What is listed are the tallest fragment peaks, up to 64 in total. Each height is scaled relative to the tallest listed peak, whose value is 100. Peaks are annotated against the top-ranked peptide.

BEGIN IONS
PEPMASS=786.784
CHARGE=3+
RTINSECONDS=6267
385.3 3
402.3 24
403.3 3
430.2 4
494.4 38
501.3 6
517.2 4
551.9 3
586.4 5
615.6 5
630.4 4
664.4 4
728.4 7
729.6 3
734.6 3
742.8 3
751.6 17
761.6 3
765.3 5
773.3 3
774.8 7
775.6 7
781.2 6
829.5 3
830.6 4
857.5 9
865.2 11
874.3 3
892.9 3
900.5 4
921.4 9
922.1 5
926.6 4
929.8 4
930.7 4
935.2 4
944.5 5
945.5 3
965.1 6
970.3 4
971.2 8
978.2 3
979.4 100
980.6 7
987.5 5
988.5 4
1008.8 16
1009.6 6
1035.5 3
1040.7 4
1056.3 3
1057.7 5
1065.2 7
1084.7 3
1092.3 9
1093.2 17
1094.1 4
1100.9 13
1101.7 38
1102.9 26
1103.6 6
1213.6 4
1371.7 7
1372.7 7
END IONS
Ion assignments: 402.3 y3 | 517.2 y4 | 630.4 y5 | 494.4 y6++ | 751.6 y11++ | 965.1 y15++ | 1008.8 y16++ | 430.2 b2 | 501.3 b3 | 728.4 b5 | 857.5 b6 | 944.5 b7 | 1057.7 b8 | 1371.7 b11 | 865.2 b12++ | 979.4 b14++ | 1092.3 b16++ | 926.6 b7-H2O | 403.3 y3 M+1 | 945.5 b7 M+1
Peptide call: [TMT6plex]-LSALNESLAQDK[TMT6plex]LDLNR (confidence 99%)
Calculated mass: 2357.3320 Da; Matched intensity: 51%; From protein: Rootletin (CROCC, Q5TZA2); Protein positions: 741-757; Protein's organism: Homo sapiens; Observed mass: 2357.330 Da; Residues whose order the peaks leave open: L4-N5, A9-D11, L15-N16

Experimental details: The biological source of the sample is Homo sapiens. Sample conditions: fraction: 18. Enzyme used for proteolysis: trypsin. Data were collected with CID fragmentation on Orbitrap Fusion Lumos. Fragments were measured at unit resolution, so match them within 0.5 m/z.